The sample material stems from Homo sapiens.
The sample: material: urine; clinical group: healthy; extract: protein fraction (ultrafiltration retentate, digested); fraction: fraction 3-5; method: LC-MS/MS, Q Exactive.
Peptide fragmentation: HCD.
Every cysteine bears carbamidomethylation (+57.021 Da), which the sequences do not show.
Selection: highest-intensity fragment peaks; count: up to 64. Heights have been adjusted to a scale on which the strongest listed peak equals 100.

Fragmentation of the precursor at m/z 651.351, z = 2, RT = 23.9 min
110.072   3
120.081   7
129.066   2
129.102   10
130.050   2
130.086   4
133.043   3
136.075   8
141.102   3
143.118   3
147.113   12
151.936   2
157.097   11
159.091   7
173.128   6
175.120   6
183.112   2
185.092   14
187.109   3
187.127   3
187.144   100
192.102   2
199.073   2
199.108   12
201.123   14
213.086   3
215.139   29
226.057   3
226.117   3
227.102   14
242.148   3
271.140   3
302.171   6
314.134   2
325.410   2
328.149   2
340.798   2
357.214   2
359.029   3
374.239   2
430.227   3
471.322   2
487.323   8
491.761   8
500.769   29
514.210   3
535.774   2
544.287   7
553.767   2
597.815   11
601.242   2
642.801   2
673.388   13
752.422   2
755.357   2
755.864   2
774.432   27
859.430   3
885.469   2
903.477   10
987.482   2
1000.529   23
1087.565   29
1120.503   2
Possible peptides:
* TISPETGEIQVK (prob. 99%)
Mods: none
Protein: Protocadherin-1 (PCDH1, Q08174)
Protein positions: 556-567
Protein's organism: Homo sapiens
Observed mass: 1300.687 Da
Explained peaks:
| m/z | ion |
|---|---|
| 147.113 | y1 |
| 374.239 | y3 |
| 487.323 | y4 |
| 673.388 | y6 |
| 774.432 | y7 |
| 903.477 | y8 |
| 1000.529 | y9 |
| 500.769 | y9++ |
| 1087.565 | y10 |
| 544.287 | y10++ |
| 215.139 | b2 |
| 302.171 | b3 |
| 129.102 | y1-H2O |
| 130.086 | y1-NH3 |
| 357.214 | y3-NH3 |
| 885.469 | y8-H2O |
| 491.761 | y9-H2O++ |
| 535.774 | y10-NH3++ |
| 187.144 | a2 |
| 157.097 | SP-CO internal |
| 173.128 | IS-CO internal |
| 183.112 | IS-H2O internal |
| 185.092 | SP internal |
| 199.108 | PE-CO internal |
| 201.123 | IS internal |
| 227.102 | PE internal |
| 242.148 | IQ internal |
| 314.134 | SPE internal |
| 328.149 | PET internal |
| 514.210 | PETGE internal |